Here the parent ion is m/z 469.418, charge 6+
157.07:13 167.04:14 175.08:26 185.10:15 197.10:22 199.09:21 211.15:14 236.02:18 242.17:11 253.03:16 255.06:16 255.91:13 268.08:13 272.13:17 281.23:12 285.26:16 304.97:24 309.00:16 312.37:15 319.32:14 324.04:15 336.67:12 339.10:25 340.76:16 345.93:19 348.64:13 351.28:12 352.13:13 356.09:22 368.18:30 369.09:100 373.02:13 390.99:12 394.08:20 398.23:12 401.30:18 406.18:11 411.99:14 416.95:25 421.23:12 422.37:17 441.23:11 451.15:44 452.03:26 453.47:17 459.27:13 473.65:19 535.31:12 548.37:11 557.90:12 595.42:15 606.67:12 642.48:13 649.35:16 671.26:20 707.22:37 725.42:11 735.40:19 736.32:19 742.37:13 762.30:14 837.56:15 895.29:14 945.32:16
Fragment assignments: no ion series assigned
Best candidate: unknown
Neutral mass: 2810.464 Da

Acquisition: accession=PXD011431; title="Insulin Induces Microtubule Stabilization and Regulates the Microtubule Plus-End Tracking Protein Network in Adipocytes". Species listed for the study: Rattus norvegicus and Mus musculus. Fragment m/z values are accurate only to about 0.5.